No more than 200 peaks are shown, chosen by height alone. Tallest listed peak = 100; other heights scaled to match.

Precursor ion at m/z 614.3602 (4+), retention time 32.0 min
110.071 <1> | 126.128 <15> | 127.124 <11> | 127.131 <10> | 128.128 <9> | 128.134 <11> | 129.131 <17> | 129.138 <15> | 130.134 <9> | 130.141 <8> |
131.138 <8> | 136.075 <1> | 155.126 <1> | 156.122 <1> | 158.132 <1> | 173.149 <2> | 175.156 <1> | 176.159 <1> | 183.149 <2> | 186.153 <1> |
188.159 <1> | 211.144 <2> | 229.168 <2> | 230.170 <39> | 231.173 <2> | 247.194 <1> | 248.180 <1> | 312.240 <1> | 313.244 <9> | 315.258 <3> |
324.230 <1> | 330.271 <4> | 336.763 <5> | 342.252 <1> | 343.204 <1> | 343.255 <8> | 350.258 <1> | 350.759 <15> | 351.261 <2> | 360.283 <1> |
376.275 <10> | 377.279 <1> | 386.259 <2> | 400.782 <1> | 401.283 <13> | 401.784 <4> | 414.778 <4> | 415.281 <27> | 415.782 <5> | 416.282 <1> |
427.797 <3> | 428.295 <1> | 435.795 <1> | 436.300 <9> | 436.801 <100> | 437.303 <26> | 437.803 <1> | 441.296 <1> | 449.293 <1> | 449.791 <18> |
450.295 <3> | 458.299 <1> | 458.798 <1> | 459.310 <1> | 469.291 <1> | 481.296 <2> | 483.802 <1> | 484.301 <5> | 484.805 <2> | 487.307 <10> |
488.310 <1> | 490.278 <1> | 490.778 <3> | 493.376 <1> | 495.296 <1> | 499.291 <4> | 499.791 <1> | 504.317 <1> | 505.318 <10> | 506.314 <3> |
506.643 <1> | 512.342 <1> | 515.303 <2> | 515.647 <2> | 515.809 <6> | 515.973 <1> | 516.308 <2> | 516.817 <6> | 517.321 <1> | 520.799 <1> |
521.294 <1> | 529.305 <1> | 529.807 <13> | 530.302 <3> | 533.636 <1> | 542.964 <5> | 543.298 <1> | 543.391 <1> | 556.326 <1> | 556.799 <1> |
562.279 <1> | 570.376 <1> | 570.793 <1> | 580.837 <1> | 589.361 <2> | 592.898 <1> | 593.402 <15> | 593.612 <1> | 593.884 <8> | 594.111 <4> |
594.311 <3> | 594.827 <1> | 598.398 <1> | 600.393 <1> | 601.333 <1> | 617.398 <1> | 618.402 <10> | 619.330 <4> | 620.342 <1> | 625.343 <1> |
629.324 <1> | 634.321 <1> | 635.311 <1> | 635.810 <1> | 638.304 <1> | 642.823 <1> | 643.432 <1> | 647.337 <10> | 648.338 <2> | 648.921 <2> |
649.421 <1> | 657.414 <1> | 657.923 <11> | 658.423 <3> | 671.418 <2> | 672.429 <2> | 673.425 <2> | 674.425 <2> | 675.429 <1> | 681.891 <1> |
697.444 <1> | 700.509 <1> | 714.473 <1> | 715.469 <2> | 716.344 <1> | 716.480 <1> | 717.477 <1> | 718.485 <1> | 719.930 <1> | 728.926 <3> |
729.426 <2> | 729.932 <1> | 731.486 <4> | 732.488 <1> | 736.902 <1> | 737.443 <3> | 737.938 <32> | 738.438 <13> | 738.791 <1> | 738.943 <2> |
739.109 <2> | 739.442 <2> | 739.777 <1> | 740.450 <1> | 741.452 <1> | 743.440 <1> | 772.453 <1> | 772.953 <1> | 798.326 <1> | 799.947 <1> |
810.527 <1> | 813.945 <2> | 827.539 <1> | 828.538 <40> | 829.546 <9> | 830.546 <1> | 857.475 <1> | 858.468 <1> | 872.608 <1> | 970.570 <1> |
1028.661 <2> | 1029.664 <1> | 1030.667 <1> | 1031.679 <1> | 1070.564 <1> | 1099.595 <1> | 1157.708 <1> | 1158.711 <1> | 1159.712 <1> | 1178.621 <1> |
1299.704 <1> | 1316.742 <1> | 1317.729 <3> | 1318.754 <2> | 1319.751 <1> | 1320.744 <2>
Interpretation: [+229.1629]-LK[+229.1629]EC[+47.9847]C[+57.0215]EK[+229.1629]PLLEK[+229.1629] - highly likely, 90%
Modified residues: a TMT 6/10/11-plex tag on the N-terminus, a TMT 6/10/11-plex tag on K2, trioxidation on C4, carbamidomethylation on C5, a TMT 6/10/11-plex tag on K7 and a TMT 6/10/11-plex tag on K12
Precursor error: +2.9 ppm
Share of listed intensity explained: 53%
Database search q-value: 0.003
Observed mass: 2453.412 Da
Peak assignments: y5 (828.538); whole tag (230.170); y8++ (737.938); b3++ (415.281); reporter (129.131); reporter (129.138); b2++ (350.759); y6++ (593.402); reporter (126.128); y8++ isotope (738.438); y7++ (657.923); reporter (127.124); reporter (128.134); y2 (505.318); reporter (127.131); y3 (618.402); y2-H2O (487.307); y1 (376.275); int C[+57.0215]EK[+229.1629] (647.337); y5 isotope (829.546); reporter (128.128); reporter (130.134); b1 (343.255); reporter (130.141); reporter (131.138); b3++ isotope (415.782); b7+++ (542.964); y5++ (414.778); y4 (731.486); b4++ (490.778); a1 (315.258); y7++ isotope (658.423); y8-H2O++ (728.926); y7-H2O++ (648.921); y8++ 3rd isotope (739.442); y8-H2O++ isotope (729.426); b2++ isotope (351.261); b7++ (813.945); int C[+57.0215]EK[+229.1629] isotope (648.338); y8++ 2nd isotope (738.943); whole tag isotope (231.173); y5-H2O (810.527); b7+++ isotope (543.298); y4 isotope (732.488); y7-H2O++ isotope (649.421); int PLL (324.230); int K[+229.1629]EC[+47.9847] (638.304); int C[+57.0215]EK[+229.1629]-H2O (629.324); b6++ isotope (635.810); y5 2nd isotope (830.546); b5++ (570.793); y2-H2O isotope (488.310); y3-H2O (600.393); int EK[+229.1629]PL (697.444); b2 (700.509); b6++ (635.311); y1 isotope (377.279); y8-H2O++ 2nd isotope (729.932); b3++ 2nd isotope (416.282); b5-NH3++ (562.279)

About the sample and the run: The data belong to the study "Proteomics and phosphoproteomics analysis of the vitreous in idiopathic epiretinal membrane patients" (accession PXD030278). organism=Homo sapiens. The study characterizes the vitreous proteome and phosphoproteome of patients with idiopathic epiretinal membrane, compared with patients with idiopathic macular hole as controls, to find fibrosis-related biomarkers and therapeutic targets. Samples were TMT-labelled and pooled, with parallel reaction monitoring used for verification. Experimental condition: material: vitreous humor. The peptides result from digestion with trypsin. MS instrument: Orbitrap Exploris 480 | fragmentation: HCD.